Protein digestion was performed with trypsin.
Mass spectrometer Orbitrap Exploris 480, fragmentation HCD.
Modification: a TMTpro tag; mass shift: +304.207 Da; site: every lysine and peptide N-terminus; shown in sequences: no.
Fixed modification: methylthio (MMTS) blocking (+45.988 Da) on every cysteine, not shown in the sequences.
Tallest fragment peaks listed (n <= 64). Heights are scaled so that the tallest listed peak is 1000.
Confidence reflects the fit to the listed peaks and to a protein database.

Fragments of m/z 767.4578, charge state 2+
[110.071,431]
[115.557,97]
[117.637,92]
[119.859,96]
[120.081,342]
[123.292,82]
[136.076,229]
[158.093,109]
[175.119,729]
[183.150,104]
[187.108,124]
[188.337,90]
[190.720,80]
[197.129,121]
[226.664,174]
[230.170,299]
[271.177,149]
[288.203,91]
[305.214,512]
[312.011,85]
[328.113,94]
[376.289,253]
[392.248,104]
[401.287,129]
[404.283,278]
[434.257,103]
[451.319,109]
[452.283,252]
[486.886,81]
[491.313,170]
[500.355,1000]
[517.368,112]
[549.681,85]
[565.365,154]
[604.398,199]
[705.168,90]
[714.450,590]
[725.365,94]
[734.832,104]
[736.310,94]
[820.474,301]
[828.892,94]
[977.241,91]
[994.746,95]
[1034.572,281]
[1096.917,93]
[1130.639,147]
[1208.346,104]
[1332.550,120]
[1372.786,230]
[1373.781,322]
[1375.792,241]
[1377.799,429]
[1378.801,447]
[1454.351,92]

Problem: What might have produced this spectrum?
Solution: VLSTDVDVILR
Match confidence: high
Lower-ranked matches: nothing close

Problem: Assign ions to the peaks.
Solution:
mz,ion
158.093,y1-17
175.119,y1
271.177,y2-17
288.203,y2
305.214,tag ion
376.289,a1
401.287,y3
404.283,b1
500.355,y4
517.368,b2
604.398,b3
714.450,y6
820.474,b5
1034.572,b7
1130.639,y10

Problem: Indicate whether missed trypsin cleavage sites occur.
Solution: No.

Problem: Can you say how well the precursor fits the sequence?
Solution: The deviation from the calculated m/z of 767.4622 is -5.7 ppm.

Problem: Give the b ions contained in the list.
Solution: b1, b2, b3, b5 and b7.

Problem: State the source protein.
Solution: Palmitoyl-protein thioesterase ABHD10, mitochondrial (ABHD10, Q9NUJ1), residues 264 to 274.